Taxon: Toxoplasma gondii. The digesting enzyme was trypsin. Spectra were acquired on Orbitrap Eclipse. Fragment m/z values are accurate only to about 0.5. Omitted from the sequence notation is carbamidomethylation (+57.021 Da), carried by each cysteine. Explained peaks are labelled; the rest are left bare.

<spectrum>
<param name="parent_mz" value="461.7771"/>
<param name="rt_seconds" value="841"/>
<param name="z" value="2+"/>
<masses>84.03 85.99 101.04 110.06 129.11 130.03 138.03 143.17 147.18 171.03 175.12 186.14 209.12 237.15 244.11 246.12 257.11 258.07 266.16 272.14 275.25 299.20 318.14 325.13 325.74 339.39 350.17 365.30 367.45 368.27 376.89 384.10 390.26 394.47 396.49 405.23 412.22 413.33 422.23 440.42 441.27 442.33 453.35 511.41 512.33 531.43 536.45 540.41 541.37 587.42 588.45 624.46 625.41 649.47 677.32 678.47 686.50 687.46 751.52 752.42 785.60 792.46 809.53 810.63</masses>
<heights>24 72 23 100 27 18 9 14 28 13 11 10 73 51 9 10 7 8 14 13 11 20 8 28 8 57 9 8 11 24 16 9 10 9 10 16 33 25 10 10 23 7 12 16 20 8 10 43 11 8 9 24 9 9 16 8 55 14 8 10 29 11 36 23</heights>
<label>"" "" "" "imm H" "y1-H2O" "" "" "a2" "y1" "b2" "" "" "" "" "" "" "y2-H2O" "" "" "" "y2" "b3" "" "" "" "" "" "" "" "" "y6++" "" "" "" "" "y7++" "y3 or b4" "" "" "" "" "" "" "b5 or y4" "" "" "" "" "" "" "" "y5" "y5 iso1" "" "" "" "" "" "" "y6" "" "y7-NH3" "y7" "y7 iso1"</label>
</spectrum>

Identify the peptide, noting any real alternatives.
  LGQLVHQK | 0.99